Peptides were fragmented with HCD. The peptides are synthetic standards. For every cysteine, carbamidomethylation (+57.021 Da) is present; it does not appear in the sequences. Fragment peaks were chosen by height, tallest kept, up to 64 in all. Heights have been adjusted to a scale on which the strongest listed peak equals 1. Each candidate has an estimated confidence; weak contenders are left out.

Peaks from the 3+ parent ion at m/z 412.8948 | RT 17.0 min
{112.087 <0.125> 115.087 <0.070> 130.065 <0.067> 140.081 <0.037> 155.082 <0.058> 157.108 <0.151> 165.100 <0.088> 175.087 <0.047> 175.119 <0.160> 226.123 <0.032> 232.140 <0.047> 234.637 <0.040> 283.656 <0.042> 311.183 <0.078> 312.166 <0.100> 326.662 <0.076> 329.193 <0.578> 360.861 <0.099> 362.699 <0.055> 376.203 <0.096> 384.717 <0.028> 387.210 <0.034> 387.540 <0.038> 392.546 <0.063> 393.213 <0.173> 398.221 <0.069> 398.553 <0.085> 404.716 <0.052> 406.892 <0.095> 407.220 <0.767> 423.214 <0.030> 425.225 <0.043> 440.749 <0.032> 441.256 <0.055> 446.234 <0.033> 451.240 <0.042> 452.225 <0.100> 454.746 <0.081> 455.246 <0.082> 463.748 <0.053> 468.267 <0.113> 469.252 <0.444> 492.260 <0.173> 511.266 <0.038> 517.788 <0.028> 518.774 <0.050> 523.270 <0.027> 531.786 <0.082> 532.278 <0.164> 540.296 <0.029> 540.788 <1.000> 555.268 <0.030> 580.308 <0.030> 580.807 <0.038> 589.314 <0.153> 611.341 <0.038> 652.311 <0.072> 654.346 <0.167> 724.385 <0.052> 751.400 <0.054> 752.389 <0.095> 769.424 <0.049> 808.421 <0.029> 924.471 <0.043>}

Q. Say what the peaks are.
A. y_1 +R at 175.119, y_2 +G at 232.140, y_3 +P at 329.193, y_3++ at 165.100, y_6++ +PWR at 384.717, y_8++ +TG at 463.748, y_9++ +G at 492.260, y_10++ +P at 540.788, y_10+++ at 360.861, b_3 +RPG at 311.183, b_5 +TG at 469.252, b_6++ +P at 283.656, b_7 +W at 752.389, b_8++ +R at 454.746, b_10++ +PG at 531.786, y_1-H2O at 157.108, y_3-NH3 at 312.166, y_4-NH3 at 468.267, y_4-NH3++ at 234.637, y_5-NH3 at 654.346, y_6-NH3 at 751.400, y_6-NH3++ at 376.203, y_7-NH3 at 808.421, y_7-NH3++ at 404.716, y_10-NH3++ at 532.278, b_5-H2O at 451.240, b_5-NH3 at 452.225, b_5-H2O++ at 226.123, b_8-NH3++ at 446.234, b_10-NH3++ at 523.270, a_5 at 441.256, a_7 at 724.385, precursor-H2O+++ at 406.892, precursor-NH3+++ at 407.220, int. PG at 155.082, immonium R-NH3 at 112.087, b_8++ iso1 at 455.246

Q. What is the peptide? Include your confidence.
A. RPGTGPWRPGR
Confidence: secure